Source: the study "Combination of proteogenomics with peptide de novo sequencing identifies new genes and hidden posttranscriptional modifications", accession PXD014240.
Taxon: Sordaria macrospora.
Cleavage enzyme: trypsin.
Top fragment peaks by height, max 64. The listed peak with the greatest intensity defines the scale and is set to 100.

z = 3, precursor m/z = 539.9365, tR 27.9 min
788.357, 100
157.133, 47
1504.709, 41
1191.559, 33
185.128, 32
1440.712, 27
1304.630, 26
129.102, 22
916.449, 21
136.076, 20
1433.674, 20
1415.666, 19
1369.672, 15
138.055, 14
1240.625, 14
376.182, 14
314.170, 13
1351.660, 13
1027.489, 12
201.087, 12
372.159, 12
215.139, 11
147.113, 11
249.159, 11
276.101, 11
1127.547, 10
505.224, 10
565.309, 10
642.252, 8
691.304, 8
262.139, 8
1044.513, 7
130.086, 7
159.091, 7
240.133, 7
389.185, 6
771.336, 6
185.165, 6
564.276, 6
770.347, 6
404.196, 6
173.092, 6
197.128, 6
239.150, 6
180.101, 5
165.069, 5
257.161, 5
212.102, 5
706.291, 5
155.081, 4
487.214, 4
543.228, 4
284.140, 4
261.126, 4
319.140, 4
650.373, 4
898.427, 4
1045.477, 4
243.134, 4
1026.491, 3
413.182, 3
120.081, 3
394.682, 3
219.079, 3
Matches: {"LAEIM(ox)QKPWENDK": "99%"}
Chemical formula: C71H112N18O23S
Precursor error: +0.5 ppm
Matched intensity: 76%
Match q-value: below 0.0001
Marked peaks: 147.11 is y1 | 262.14 is y2 | 376.18 is y3 | 505.22 is y4 | 691.30 is y5 | 788.36 is y6 | 394.68 is y6^2 | 916.45 is y7 | 1044.51 is y8 | 1304.63 is y10 | 1433.67 is y11 | 1504.71 is y12 | 185.13 is b2 | 314.17 is b3 | 129.10 is y1-18 | 130.09 is y1-17 | 487.21 is y4-18 | 770.35 is y6-18 | 771.34 is y6-17 | 1026.49 is y8-18 | 1027.49 is y8-17 | 1127.55 is y9-64 | 1240.63 is y10-64 | 1369.67 is y11-64 | 1415.67 is y11-18 | 1440.71 is y12-64 | 157.13 is a2 | 173.09 is internal AE-28 | 201.09 is internal AE | 215.14 is internal EI-28 | 243.13 is internal EI | 257.16 is internal QK | 261.13 is internal IM(ox) | 276.10 is internal M(ox)Q | 284.14 is internal PW | 389.19 is internal IM(ox)Q | 404.20 is internal M(ox)QK | 413.18 is internal PWE | 642.25 is internal PWEND | 159.09 is imm. W